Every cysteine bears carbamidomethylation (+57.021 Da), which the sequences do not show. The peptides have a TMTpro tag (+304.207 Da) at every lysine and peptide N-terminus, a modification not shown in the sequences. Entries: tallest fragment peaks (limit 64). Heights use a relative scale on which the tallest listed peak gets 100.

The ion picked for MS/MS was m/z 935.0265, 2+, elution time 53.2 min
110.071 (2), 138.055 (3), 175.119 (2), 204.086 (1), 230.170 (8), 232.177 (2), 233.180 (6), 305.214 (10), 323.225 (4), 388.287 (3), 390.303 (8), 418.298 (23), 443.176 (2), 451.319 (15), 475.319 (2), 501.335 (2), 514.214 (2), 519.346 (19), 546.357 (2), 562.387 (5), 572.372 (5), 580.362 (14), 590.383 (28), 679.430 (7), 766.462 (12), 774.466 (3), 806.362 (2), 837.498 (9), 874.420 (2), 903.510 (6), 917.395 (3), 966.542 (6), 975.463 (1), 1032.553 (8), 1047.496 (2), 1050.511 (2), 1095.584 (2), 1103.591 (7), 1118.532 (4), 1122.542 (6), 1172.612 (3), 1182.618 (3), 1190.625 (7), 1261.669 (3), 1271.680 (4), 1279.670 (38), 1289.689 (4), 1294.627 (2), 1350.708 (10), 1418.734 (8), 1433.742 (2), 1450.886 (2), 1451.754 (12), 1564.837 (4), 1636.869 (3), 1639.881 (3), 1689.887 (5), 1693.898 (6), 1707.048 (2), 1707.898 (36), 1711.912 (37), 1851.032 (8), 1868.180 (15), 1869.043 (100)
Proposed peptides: {"LTAPSEEASVEK": "high, 99%"}
Modified residues: only the fixed ones
Share of listed intensity explained: 68%
Protein: Protein phosphatase 1 regulatory subunit 16A (Ppp1r16a, A6HSC4)
Measured neutral mass: 1868.038 Da
Residues the ladder does not order: none
Fragment matches: cleaved tag at 305.21, a1 at 390.30, b1 at 418.30, PSEE internal at 443.18, y1 at 451.32, b2-18 at 501.34, PSEEA internal at 514.21, b2 at 519.35, a3 at 562.39, b3-18 at 572.37, y2 at 580.36, b3 at 590.38, y3 at 679.43, y4 at 766.46, b5 at 774.47, y5 at 837.50, b6 at 903.51, y6 at 966.54, b7 at 1032.55, y7 at 1095.58, b8 at 1103.59, b9-18 at 1172.61, y8 at 1182.62, b9 at 1190.63, y9-18 at 1261.67, b10-18 at 1271.68, y9 at 1279.67, b10 at 1289.69, y10 at 1350.71, b11 at 1418.73, y11-18 at 1433.74, y11 at 1451.75, precursor at 1869.04

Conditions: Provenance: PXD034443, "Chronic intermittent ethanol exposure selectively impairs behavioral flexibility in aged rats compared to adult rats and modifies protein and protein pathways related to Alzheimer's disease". Species of origin: Rattus norvegicus. Conditions of this sample: material: hippocampus; time: aged (70 weeks old at start); tmt mix: ethanol gavage and water gavage rats; fraction: 21. Protease for the digest: trypsin. MS/MS acquired on Q Exactive HF.